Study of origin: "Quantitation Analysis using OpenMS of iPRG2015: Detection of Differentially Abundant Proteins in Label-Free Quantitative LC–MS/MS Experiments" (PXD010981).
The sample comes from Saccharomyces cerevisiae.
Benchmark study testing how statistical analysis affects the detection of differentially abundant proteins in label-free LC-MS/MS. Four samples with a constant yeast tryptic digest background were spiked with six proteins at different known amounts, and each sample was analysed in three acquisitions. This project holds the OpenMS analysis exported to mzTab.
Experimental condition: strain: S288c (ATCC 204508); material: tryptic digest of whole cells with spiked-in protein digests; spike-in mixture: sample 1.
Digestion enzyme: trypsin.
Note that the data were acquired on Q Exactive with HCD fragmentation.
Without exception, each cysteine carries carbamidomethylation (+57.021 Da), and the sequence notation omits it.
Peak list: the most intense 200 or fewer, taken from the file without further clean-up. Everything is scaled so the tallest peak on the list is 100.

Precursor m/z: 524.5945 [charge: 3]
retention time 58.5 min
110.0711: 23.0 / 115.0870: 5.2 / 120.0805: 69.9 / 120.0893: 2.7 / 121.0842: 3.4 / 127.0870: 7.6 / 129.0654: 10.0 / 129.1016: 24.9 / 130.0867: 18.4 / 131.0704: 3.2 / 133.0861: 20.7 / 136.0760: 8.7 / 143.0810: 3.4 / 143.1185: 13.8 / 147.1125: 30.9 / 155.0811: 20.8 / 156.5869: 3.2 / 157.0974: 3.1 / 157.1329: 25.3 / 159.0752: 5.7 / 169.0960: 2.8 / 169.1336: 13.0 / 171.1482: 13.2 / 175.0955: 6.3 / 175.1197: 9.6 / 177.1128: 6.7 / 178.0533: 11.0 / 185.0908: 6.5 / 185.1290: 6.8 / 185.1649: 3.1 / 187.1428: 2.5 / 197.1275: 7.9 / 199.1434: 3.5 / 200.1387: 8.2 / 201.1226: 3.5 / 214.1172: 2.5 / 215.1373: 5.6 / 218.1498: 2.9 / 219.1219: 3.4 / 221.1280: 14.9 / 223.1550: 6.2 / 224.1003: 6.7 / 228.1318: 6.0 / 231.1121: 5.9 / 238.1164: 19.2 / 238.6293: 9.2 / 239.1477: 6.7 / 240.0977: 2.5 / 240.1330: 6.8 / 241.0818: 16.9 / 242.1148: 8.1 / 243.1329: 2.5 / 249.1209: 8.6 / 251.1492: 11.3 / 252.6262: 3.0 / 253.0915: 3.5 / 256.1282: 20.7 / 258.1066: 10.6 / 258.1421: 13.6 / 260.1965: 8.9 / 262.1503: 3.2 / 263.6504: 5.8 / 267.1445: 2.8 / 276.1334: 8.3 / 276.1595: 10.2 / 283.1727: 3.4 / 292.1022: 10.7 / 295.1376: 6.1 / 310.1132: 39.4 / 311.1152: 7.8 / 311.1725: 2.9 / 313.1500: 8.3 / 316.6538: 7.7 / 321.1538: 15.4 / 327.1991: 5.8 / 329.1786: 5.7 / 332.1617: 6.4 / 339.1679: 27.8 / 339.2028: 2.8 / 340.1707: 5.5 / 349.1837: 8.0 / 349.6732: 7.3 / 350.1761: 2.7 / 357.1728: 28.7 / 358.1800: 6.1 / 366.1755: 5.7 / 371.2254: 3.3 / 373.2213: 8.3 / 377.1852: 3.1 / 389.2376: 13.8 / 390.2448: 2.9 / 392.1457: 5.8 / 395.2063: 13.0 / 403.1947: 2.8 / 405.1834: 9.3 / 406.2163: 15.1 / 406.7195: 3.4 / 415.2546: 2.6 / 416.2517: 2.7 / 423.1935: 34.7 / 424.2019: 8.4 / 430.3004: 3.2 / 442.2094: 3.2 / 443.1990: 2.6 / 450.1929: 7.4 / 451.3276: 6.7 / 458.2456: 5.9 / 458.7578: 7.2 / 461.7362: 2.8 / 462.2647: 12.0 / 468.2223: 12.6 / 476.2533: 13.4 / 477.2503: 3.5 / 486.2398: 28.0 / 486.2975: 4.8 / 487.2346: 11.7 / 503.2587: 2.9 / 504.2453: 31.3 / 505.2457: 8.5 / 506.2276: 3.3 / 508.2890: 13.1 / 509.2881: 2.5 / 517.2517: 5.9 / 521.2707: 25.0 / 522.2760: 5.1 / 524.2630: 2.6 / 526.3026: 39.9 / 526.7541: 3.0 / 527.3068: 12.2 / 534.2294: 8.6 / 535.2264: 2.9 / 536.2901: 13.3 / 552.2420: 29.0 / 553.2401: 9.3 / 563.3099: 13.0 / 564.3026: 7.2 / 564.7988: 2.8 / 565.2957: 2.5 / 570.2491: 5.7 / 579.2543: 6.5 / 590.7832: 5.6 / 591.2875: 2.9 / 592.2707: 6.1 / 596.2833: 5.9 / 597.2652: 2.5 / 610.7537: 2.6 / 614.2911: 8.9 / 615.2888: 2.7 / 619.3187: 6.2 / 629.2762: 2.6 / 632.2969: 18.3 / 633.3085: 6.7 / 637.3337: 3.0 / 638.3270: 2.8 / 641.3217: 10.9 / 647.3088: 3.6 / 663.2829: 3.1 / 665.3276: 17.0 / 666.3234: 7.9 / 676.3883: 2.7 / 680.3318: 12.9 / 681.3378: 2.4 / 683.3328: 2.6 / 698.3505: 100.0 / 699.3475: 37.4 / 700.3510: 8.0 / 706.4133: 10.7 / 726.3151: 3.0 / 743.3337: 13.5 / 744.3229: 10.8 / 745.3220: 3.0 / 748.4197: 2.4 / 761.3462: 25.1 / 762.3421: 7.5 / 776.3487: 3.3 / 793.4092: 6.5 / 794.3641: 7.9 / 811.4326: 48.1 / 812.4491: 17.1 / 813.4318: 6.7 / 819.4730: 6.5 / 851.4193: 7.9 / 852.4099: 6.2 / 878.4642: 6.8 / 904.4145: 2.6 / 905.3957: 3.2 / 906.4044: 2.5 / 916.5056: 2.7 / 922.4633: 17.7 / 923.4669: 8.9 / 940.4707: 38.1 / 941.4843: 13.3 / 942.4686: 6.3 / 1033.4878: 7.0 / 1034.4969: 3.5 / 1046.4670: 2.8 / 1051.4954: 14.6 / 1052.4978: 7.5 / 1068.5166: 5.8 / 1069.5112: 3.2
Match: PGTTFQELGDHIEK
Confidence: very high
Modified residues: none
Mass error: -0.7 ppm
Intensity explained: 55%
Bonds covered: 12 of 13
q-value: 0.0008
Taxon: Saccharomyces cerevisiae
Measured neutral mass: 1570.762 Da
Interpreted peaks:
imm(H): 110.0711
imm(F): 120.0805
imm(F)+i: 121.0842
a2: 127.0870
y1-H2O: 129.1016
y1-NH3: 130.0867
y1: 147.1125
b2: 155.0811
int. GT: 159.0752
int. EL-CO: 215.1373
int. TF-CO: 221.1280
int. HI-CO: 223.1550
a3: 228.1318
int. TF-H2O: 231.1121
b3-H2O: 238.1164
int. QE-H2O: 240.0977
int. EL: 243.1329
int. TF: 249.1209
int. HI: 251.1492
int. DH: 253.0915
b3: 256.1282
int. QE: 258.1066
y2-H2O: 258.1421
y4²⁺: 263.6504
int. FQ: 276.1334
y2: 276.1595
int. GDH: 310.1132
int. GDH+i: 311.1152
a4: 329.1786
b4-H2O: 339.1679
b4-H2O+i: 340.1707
y6²⁺: 349.6732
y6²⁺+i: 350.1761
b4: 357.1728
b4+i: 358.1800
int. DHI: 366.1755
y3-H2O: 371.2254
y3: 389.2376
y3+i: 390.2448
y7²⁺: 406.2163
y7²⁺+i: 406.7195
y8-H2O²⁺: 461.7362
b5-H2O: 486.2398
b5: 504.2453
b5+i: 505.2457
y4-H2O: 508.2890
y4-H2O+i: 509.2881
y4: 526.3026
y4+i: 527.3068
b11²⁺: 592.2707
b6-H2O: 614.2911
b6-H2O+i: 615.2888
b6: 632.2969
y5: 641.3217
y6-H2O: 680.3318
y6-H2O+i: 681.3378
y6: 698.3505
y6+i: 699.3475
y6+2i: 700.3510
b7-H2O: 743.3337
b7-NH3: 744.3229
b7-NH3+i: 745.3220
b7: 761.3462
y7-H2O: 793.4092
y7: 811.4326
y8-H2O: 922.4633
y8-H2O+i: 923.4669
y8: 940.4707
b10: 1046.4670
y9-NH3: 1051.4954
y9-NH3+i: 1052.4978
y9: 1068.5166
y9+i: 1069.5112